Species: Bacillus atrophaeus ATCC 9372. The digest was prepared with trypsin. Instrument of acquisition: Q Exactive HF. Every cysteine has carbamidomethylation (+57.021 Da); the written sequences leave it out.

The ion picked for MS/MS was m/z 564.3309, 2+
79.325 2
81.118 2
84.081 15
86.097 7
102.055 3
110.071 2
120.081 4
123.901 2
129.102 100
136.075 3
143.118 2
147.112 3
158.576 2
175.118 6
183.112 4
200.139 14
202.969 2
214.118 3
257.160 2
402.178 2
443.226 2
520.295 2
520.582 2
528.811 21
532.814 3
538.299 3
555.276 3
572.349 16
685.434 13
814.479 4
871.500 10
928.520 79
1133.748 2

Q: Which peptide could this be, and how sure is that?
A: AKGGELGINIR
Match probability: 99%

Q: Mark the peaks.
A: 84.081: K-NH3 immonium, 86.097: L/I immonium, 102.055: E immonium, 175.118: y1, 183.112: b2-NH3, 200.139: b2, 257.160: b3, 443.226: b5, 520.295: y10-NH3^2, 528.811: y10^2, 538.299: b6-H2O, 572.349: y5, 685.434: y6, 814.479: y7, 871.500: y8, 928.520: y9

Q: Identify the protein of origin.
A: Dipeptidase PepV (BATR1942_12795, A0ABN3ZEQ4), residues 339 to 349.

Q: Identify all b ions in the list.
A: b2, b3 and b5.